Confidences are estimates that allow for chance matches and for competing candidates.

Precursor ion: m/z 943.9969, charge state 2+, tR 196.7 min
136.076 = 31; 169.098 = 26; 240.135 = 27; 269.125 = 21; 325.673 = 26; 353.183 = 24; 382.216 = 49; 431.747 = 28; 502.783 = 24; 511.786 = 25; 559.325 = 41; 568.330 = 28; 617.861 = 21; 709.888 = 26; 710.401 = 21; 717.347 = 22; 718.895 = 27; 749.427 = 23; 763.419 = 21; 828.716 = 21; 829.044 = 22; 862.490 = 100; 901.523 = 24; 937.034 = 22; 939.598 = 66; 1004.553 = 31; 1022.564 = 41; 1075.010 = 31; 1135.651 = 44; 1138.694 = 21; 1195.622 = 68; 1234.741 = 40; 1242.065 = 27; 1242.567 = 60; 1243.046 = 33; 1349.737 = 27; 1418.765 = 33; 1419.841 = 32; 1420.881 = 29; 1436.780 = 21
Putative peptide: LGTLHGGLTATLVDSISTM
Confidence: 80%
Fragment annotation: [(502.783, "b11-H2O++"), (511.786, "b11++"), (559.325, "b12-H2O++"), (568.330, "b12++"), (617.861, "b13++"), (709.888, "b15-H2O++"), (718.895, "b15++"), (749.427, "b8"), (1004.553, "b11-H2O"), (1022.564, "b11"), (1135.651, "b12"), (1349.737, "b14"), (1418.765, "b15-H2O"), (1436.780, "b15")]

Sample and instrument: The sample analysed here came from Mus musculus. Digestion was done with trypsin. The instrument in this experiment was Q Exactive; ions were fragmented by HCD.